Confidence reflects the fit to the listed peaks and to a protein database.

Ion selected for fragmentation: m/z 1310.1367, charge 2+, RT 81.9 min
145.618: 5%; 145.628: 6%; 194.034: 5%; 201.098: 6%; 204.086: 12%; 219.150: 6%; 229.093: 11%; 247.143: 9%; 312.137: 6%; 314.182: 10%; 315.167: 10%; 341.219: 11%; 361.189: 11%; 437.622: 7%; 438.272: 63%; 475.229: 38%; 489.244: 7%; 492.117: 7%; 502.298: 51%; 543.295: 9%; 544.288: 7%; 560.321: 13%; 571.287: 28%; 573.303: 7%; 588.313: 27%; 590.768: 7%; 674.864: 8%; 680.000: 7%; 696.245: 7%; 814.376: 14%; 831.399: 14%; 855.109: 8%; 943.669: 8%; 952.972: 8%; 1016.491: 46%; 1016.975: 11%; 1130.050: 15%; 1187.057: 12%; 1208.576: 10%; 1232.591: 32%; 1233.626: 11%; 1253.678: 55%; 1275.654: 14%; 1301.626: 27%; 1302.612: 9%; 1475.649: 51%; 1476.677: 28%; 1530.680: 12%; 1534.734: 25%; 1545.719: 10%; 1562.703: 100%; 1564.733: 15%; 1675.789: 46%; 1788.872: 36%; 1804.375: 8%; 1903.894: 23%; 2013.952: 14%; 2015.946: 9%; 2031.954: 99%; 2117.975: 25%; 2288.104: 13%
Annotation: 502.30 is y5 | 1232.59 is y11 | 1562.70 is y15 | 1675.79 is y16 +L | 1788.87 is y17 +L | 1903.89 is y18 +D | 2031.95 is y20 +GA | 1016.49 is y20²⁺ | 1130.05 is y22²⁺ +NI | 1187.06 is y23²⁺ +N | 247.14 is b2 +VF | 361.19 is b3 +N | 475.23 is b4 +N | 588.31 is b5 +I | 831.40 is b8 +GAD | 2117.98 is b20 | 2288.10 is b22 +GL | 1208.58 is b23²⁺ +Q | 314.18 is y3-H2O | 315.17 is y3-NH3 | 2013.95 is y20-H2O | 571.29 is b5-NH3 | 814.38 is b8-NH3 | 219.15 is a2 | 560.32 is a5 | 1301.63 is p-NH3²⁺ | 201.10 is internal NN-CO | 229.09 is internal NN | 489.24 is internal FNNI
Putative peptide: VFNNIGADLLSGGESENREDGLQGK (confident, 99%)
Calculated monoisotopic mass: 2618.2572 Da
Mass error: +0.6 ppm
Intensity explained: 62%
Cleavages seen: 12 of 24
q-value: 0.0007
From protein: SCY1-like protein 2 (Scyl2, A0A0G2JVC2)
Residues: 652-676
Measured neutral mass: 2618.259 Da
Residues the ladder does not order: V1-F2, G6-A7, S11-E14, S15-D20, G21-L22, G24-K25

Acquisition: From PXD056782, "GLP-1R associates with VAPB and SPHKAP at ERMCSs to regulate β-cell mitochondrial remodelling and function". Organism of origin: Rattus norvegicus. The study asks how the activated GLP-1 receptor in pancreatic beta cells links to mitochondrial remodelling. Anti-FLAG co-immunoprecipitates from rat INS-1 832/3 cells stably expressing SNAP/FLAG-tagged human GLP-1R were analysed by label-free LC-MS/MS to define receptor interactors under vehicle versus brief agonist stimulation. Conditions of this sample: material: beta cell line (insulinoma cells); extract: anti-FLAG co-immunoprecipitate, on-bead tryptic digest. Proteins were subjected to digestion with trypsin. The spectra come from Q Exactive, and fragmentation was by HCD.